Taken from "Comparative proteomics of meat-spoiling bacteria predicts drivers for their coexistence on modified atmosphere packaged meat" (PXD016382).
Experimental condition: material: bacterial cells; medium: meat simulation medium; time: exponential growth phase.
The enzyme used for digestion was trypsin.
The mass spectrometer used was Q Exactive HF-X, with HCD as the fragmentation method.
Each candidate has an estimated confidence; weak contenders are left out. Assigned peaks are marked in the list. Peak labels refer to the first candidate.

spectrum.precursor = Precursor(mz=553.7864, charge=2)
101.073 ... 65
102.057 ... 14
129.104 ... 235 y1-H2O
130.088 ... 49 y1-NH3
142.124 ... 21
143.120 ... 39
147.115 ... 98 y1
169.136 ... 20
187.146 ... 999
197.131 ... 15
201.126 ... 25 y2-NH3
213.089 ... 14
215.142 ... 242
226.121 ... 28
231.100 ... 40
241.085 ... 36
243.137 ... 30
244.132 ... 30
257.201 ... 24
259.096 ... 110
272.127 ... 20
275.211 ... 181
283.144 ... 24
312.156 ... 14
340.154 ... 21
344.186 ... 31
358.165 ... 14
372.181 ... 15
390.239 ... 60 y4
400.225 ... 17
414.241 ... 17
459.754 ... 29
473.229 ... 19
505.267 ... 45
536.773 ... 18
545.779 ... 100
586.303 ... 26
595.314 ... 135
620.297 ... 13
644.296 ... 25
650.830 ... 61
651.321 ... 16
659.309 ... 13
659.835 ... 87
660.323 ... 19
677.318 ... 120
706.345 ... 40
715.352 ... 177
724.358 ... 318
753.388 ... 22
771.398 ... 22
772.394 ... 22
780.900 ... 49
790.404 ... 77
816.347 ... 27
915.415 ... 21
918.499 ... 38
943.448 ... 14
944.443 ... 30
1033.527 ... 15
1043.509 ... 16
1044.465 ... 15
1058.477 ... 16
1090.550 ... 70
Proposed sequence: ATNDALMATAK (60%); or anything else (40%)
Measured neutral mass: 1105.558 Da